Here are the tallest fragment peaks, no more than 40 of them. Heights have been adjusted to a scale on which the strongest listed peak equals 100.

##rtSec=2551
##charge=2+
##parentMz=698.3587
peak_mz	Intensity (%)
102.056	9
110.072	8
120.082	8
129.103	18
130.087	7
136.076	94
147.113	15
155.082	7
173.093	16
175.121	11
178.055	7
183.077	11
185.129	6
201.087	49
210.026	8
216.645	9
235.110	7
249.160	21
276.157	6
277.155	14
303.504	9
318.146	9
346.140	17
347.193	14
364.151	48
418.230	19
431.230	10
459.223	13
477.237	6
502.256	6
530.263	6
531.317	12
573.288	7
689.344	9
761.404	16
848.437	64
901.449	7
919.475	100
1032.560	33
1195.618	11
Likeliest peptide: EAYLASTEIAAEK
Conf.: 0.99
PTMs: none | Monoisotopic mass: 1394.6929 Da | Bonds covered: 10 of 12 | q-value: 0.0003 | Residues the ladder does not order: E1-A2, T7-E8
Peaks accounted for: a1 102.06 | y1-H2O 129.10 | y1-NH3 130.09 | immonium Y 136.08 | y1 147.11 | a2 173.09 | b2-H2O 183.08 | int. LA 185.13 | b2 201.09 | int. AY 235.11 | int. YL-CO 249.16 | y2 276.16 | int. YL 277.16 | b3-H2O 346.14 | y3 347.19 | b3 364.15 | y4 418.23 | b4-H2O 459.22 | b4 477.24 | b5-H2O 530.26 | y5 531.32 | p-H2O++ 689.34 | y7 761.40 | y8 848.44 | y9 919.48 | y10 1032.56 | y11 1195.62

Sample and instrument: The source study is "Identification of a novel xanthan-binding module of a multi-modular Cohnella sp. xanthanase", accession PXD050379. Material from Cohnella sp. was analysed. The sample: strain: 56 VKM B-36720; genome: JAZDQE000000000; material: culture supernatant (secretome); extract: in-gel tryptic digest. Proteins were digested with trypsin. Spectra were recorded on Q Exactive HF using HCD fragmentation.